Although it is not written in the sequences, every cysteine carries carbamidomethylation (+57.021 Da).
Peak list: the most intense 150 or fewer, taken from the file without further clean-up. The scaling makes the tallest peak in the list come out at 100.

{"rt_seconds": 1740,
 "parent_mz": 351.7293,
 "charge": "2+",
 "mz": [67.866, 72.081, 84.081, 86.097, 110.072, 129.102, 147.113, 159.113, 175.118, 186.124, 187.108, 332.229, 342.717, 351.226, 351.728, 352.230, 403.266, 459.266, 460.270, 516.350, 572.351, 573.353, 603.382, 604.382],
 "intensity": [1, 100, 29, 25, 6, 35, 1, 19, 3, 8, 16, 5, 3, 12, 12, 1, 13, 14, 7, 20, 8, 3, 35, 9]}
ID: VSLAGKK [99%]
Theoretical neutral mass: 701.4436 Da
Share of listed intensity explained: 85%
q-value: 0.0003
Taxon: Pseudomonas putida
Neutral mass: 701.444 Da
Annotated peaks: imm. V at 72.081, y1-H2O at 129.102, y6 at 603.382, imm. K-NH3 at 84.081, imm. L/I at 86.097, y5 at 516.350, a2 at 159.113, b2 at 187.108, y4 at 403.266, p++ at 351.728, y6 iso1 at 604.382, int(GK) at 186.124, y3 at 332.229, y1 at 147.113, p++ iso1 at 352.230

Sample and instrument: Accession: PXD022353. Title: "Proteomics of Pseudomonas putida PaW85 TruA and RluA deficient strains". The analysed material came from Pseudomonas putida KT2440. Sample details: strain: PaW85 (KT2440 isogenic); material: whole cells; genotype: truA deletion; medium: M9 glucose + casamino acids; time: mid-log phase. Proteolysis was carried out with trypsin. Instrument = LTQ Orbitrap XL.